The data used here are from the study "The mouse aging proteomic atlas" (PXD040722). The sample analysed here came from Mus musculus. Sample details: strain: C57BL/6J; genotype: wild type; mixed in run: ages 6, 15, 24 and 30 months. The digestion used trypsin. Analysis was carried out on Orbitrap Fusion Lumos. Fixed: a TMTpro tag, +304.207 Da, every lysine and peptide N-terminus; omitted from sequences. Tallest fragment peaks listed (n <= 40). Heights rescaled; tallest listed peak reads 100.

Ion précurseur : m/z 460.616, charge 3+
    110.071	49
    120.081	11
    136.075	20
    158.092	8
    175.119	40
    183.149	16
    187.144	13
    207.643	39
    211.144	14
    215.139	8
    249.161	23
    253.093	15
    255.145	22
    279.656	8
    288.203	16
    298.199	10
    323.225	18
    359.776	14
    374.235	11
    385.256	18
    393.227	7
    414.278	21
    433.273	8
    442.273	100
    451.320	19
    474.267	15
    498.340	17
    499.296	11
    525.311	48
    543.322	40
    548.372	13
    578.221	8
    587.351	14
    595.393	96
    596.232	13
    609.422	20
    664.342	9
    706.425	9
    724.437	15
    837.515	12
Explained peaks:
175.119 → y1
385.256 → y3
498.340 → y4
595.393 → y5
298.199 → y5++
724.437 → y6
837.515 → y7
442.273 → b1
543.322 → b2
393.227 → b4++
158.092 → y1-NH3
255.145 → y2-NH3
706.425 → y6-H2O
525.311 → b2-H2O
414.278 → a1
183.149 → PL-CO internal
187.144 → TL-CO internal
211.144 → PL internal
215.139 → TL internal
110.071 → immonium H
Rank 1: HTLEPLIPR
Est. probability: 99%
Also possible: none
Modified residues: only the fixed ones | Theoretical neutral mass: 1378.8257 Da | Backbone bonds with an ion: 7 of 8 | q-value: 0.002 | Protein: Scaffold protein ILK (Ilk, O55222) | Position in protein: 309-317 | Order not fixed by the main ion series: I7-P8